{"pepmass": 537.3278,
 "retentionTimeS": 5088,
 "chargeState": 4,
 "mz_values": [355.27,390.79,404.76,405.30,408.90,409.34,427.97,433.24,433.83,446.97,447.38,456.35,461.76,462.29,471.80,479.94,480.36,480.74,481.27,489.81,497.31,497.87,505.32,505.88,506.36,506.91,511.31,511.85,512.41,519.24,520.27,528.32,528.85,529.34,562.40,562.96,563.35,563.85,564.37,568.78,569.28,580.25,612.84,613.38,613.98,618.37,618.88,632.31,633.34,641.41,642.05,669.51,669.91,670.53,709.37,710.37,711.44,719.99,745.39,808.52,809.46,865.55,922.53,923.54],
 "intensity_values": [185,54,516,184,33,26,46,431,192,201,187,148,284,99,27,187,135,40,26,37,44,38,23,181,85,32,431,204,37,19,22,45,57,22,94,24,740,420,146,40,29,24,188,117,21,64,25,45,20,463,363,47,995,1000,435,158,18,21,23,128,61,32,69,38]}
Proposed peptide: (tmtpro)-TVGFVGGVDVPLIHK(tmtpro) [almost certain]
Molecular formula: C88[13C]14H166N20[15N]4O25; Theoretical neutral mass: 2145.2807 Da; Mass error: +0.6 ppm; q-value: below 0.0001; Protein match: Nucleoside ABC transporter, periplasmic nucleoside-binding protein (KY5_5018, A0A291QET9); Protein's organism: Streptomyces formicae; Precursor neutral mass: 2145.282 Da
Assignments:
456.35 y5(2+)
505.88 y6(2+)
563.35 y7(2+)
612.84 y8(2+)
641.41 y9(2+)
669.91 y10(2+)
480.36 y11(3+)
505.32 b2
562.40 b3
709.37 b4
808.52 b5
865.55 b6
922.53 b7
461.76 b7(2+)
511.31 b8(2+)
433.24 y1-H2O or b6(2+)
710.37 b4 isotope
809.46 b5 isotope
923.54 b7 isotope

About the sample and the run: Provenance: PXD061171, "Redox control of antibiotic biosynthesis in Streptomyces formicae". Organism(s): Streptomyces formicae. Sample details: material: whole-cell biomass; medium: SFM agar; time: 5 days growth. Digestion was done with trypsin. Spectra were recorded on Orbitrap Eclipse using CID fragmentation. Expect fragment mass errors of up to 0.5 m/z.